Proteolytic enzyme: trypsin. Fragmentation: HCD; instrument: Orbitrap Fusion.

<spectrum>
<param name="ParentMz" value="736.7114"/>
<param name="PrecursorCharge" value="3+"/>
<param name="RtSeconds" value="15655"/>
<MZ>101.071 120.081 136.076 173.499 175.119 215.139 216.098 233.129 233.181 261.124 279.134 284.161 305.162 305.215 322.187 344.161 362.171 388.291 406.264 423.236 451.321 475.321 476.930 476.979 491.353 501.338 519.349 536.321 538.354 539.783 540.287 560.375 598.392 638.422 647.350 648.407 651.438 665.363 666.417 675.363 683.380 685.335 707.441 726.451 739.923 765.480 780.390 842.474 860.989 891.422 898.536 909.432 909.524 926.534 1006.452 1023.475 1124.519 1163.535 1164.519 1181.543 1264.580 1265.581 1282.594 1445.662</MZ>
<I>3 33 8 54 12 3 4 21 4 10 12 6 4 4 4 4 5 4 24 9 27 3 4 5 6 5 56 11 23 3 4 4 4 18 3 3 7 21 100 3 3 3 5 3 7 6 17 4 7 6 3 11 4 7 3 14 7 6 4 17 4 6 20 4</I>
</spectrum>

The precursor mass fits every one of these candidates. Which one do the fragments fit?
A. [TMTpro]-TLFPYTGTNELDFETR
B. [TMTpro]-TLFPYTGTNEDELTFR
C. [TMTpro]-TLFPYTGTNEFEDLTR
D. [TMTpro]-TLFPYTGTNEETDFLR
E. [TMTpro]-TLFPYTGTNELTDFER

B
Looking at matched b and y ions, we get 12 for A, 16 for B, 12 for C, 12 for D and 12 for E.

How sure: 99%
Ion assignments: 175.119: y1, 322.187: y2, 423.236: y3, 536.321: y4, 665.363: y5, 780.390: y6, 909.432: y7, 1023.475: y8, 1124.519: y9, 1181.543: y10, 1282.594: y11, 1445.662: y12, 406.264: b1, 519.349: b2, 666.417: b3, 926.534: b5, 305.162: y2-NH3, 647.350: y5-H2O, 891.422: y7-H2O, 1006.452: y8-NH3, 1163.535: y10-H2O, 1164.519: y10-NH3, 1264.580: y11-H2O, 501.338: b2-H2O, 648.407: b3-H2O, 491.353: a2, 638.422: a3, 898.536: a5, 215.139: int LT, 216.098: int TN, 233.129: int PY-CO, 261.124: int PY, 344.161: int PYT-H2O, 362.171: int PYT, 120.081: immonium F, 136.076: immonium Y, 305.215: intact tag, 1265.581: y11-H2O 13C